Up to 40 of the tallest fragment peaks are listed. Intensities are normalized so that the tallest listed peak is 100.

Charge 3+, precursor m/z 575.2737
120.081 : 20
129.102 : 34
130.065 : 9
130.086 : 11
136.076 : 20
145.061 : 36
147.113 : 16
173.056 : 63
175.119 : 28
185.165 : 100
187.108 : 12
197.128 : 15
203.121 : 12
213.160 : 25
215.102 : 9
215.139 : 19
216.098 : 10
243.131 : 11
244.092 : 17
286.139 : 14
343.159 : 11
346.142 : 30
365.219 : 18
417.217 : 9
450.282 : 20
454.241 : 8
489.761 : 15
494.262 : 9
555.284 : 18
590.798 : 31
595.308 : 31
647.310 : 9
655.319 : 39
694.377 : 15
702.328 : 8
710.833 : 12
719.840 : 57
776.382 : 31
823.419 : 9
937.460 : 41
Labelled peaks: 175.119 (y1); 450.282 (y3); 454.241 (y7^2); 489.761 (y8^2); 555.284 (y9^2); 590.798 (y10^2); 655.319 (y11^2); 719.840 (y12^2); 776.382 (y13^2); 173.056 (b1); 286.139 (b2); 417.217 (y6-17^2); 710.833 (y12-18^2); 145.061 (a1); 120.081 (F immonium)
Possible sequences: {"(+43.01)-ELEEAMAGERDKFR": "99%"}
Intensity explained: 44%
Backbone bonds with an ion: 9 of 13
Source protein: Lamin-B2 (LMNB2, Q03252)
Species: Homo sapiens
Measured neutral mass: 1722.799 Da
Order not fixed by the main ion series: G8-D11, K12-F13

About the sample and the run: Source organism: Homo sapiens. Sample details: material: lung tissue; clinical group: lung squamous cell carcinoma tumor; method: label-free LC-MS/MS, Q Exactive, basic reversed-phase fractionation; fraction: bRPLC fraction 04. Peptides were produced with trypsin as the protease. How were the ions fragmented? By HCD.